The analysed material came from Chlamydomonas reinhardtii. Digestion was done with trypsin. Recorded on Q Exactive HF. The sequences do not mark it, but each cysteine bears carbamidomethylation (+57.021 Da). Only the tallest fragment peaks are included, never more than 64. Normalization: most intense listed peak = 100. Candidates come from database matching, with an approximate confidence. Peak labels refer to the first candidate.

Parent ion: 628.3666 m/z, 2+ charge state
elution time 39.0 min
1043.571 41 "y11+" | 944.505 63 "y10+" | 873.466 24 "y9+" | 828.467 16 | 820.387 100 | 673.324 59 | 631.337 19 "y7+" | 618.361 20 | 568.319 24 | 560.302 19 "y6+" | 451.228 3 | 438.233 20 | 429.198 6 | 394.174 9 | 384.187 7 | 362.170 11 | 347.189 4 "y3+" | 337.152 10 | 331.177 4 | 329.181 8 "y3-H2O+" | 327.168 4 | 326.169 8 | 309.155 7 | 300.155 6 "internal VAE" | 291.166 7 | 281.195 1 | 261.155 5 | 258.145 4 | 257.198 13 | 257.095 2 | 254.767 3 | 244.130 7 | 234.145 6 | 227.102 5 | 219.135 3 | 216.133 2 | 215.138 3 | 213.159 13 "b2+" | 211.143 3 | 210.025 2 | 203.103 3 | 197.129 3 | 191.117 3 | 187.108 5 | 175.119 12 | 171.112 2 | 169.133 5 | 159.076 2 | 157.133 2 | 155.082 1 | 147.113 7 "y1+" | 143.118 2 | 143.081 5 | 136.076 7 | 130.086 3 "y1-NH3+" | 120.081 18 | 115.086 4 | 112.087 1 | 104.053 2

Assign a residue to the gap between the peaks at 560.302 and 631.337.
The separation is 71.035, consistent with alanine (A) at residue mass 71.037.

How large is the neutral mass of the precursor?
Neutral mass: 1254.719 Da; formula: (m/z − 1.00728) × 2.

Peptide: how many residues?
It has 13 residues.

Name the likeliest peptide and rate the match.
VLVAELAGGVEAK (prob. 0.99)